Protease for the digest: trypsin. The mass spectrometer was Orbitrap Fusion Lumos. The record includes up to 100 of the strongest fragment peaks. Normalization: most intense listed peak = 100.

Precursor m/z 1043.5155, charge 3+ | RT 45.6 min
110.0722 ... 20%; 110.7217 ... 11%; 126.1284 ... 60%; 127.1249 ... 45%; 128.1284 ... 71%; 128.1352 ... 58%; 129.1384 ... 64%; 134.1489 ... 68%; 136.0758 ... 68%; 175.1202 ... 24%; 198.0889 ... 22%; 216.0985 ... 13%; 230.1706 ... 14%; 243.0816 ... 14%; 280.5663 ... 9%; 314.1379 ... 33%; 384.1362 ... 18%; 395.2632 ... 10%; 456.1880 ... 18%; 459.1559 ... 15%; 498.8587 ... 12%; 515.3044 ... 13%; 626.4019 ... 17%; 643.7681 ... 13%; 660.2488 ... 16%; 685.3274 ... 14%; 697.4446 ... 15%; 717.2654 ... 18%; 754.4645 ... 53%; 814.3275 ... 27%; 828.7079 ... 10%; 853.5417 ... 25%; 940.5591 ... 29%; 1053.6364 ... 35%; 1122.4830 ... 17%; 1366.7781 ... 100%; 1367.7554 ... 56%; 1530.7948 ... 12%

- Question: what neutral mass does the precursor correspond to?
  (m/z − 1.00728) × 3 = 3127.525 Da.

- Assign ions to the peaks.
  175.12 (y1 +R) | 626.40 (y6) | 697.44 (y7 +A) | 754.46 (y8 +G) | 853.54 (y9 +V) | 940.56 (y10 +S) | 1053.64 (y11 +L) | 1366.78 (y14 +PTD) | 384.14 (b3 +MDH) | 660.25 (b5 +FE) | 717.27 (b6 +G) | 814.33 (b7 +P) | 456.19 (b8^2 +P) | 1122.48 (b10 +PN) | 198.09 (int(NT-18)) | 216.10 (int(NT)) | 314.14 (int(PTD)) | 110.07 (imm(H)) | 136.08 (imm(Y))

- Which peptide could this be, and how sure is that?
  MDHFEGPPPNYVNTYPTDLSVGAGPAILR [firm]

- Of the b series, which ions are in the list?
  b3, b5, b6, b7, b8 and b10.

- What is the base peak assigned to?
  mz=1366.7781; ion=y14; description=the last 14 residues (PTDLSVGAGPAILR), charge 1+

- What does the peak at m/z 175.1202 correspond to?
  m/z 175.1202 is y1: the last residue (R), charge 1+.